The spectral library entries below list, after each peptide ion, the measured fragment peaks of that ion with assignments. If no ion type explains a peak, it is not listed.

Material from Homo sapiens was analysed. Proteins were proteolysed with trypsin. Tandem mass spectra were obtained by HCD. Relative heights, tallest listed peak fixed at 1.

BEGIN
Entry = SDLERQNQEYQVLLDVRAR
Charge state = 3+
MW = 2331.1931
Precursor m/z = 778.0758
> 101.071 = 0.110 [immonium Q]
> 102.055 = 0.058 [immonium E]
> 136.076 = 0.277 [immonium Y]
> 175.119 = 0.237 [y1]
> 203.066 = 0.065 [b2]
> 213.160 = 0.060 [internal VL]
> 251.167 = 1.000 [y4 2+]
> 292.129 = 0.071 [internal YQ]
> 421.764 = 0.067 [y7 2+]
> 484.302 = 0.059 [y4-NH3]
> 501.326 = 0.091 [y4]
> 550.753 = 0.098 [b9 2+]
> 599.326 = 0.073 [y5-NH3]
> 616.353 = 0.097 [y5]
> 616.860 = 0.111 [y10 2+]
> 696.313 = 0.074 [b11 2+]
> 710.719 = 0.464 [y17 3+]
> 712.411 = 0.091 [y6-NH3]
> 729.437 = 0.109 [y6]
> 825.495 = 0.119 [y7-NH3]
> 842.521 = 0.095 [y7]
> 924.564 = 0.063 [y8-NH3]
> 935.998 = 0.063 [y15-NH3 2+]
> 971.451 = 0.058 [b8]
> 1100.497 = 0.207 [b9]
> 1263.562 = 0.086 [b10]
> 1391.623 = 0.065 [b11]
> 1831.886 = 0.141 [b15]
END
Reliability: 0.99

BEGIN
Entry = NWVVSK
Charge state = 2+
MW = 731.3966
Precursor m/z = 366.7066
> 129.103 = 0.358 [y1-H2O]
> 130.087 = 0.211 [y1-NH3]
> 147.113 = 0.339 [y1]
> 159.092 = 0.281 [immonium W]
> 171.150 = 0.110 [internal VV-CO]
> 187.108 = 0.039 [internal VS]
> 199.145 = 0.082 [internal VV]
> 216.135 = 0.204 [y2-H2O]
> 234.146 = 1.000 [y2]
> 273.136 = 0.871 [a2]
> 283.118 = 0.078 [b2-H2O]
> 284.103 = 0.119 [b2-NH3]
> 301.131 = 0.146 [b2]
> 301.172 = 0.182 [y5-NH3 2+]
> 309.685 = 0.040 [y5 2+]
> 315.206 = 0.083 [y3-H2O]
> 333.215 = 0.691 [y3]
> 358.193 = 0.139 [precursor-NH3 2+]
> 383.172 = 0.060 [b3-NH3]
> 400.199 = 0.068 [b3]
> 414.272 = 0.034 [y4-H2O]
> 432.283 = 0.946 [y4]
> 482.239 = 0.045 [b4-NH3]
> 618.365 = 0.169 [y5]
END
Reliability: 0.99